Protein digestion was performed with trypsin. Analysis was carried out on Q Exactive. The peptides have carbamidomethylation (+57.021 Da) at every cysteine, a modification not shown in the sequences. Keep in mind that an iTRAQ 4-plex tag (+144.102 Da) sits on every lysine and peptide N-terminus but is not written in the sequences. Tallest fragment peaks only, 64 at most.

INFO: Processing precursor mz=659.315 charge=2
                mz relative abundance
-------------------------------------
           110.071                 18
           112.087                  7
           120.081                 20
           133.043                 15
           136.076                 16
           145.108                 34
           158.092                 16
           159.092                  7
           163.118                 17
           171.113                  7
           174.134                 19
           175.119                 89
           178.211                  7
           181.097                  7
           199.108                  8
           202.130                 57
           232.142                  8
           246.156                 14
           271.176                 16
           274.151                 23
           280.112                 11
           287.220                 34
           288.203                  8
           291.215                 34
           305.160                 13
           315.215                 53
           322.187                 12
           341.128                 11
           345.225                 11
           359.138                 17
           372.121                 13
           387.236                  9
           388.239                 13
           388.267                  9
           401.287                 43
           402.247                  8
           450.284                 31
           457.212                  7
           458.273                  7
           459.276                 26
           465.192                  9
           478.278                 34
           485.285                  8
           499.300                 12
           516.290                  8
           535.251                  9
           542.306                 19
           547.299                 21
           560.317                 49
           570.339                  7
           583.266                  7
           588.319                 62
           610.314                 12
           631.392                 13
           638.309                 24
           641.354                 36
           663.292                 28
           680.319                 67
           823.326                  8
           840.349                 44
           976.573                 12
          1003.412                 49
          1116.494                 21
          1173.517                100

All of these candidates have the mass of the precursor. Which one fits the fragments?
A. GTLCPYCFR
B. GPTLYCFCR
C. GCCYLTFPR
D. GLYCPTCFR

Selected: D, GLYCPTCFR. The counts of b and y ions that match are 4 for A, 3 for B, 3 for C and 11 for D.

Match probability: 0.99
Fragment assignments: y1 +R at 175.119, y2 +F at 322.187, y4 +TC at 583.266, y5 +P at 680.319, y6 +C at 840.349, y7 +Y at 1003.412, y8 +L at 1116.494, b1 +G at 202.130, b2 +L at 315.215, b3 +Y at 478.278, b4 +C at 638.309, y1-NH3 at 158.092, y2-NH3 at 305.160, y3-NH3 at 465.192, y5-NH3 at 663.292, y6-NH3 at 823.326, a1 at 174.134, a2 at 287.220, a3 at 450.284, a4 at 610.314, internal-PT-CO at 171.113, internal-PT-H2O at 181.097, internal-PT at 199.108, internal-CPT-H2O at 341.128, internal-CPT at 359.138, Imm-R-NH3 at 112.087, Imm-F at 120.081, Imm-C(cam) at 133.043, Imm-Y at 136.076, whole tag at 145.108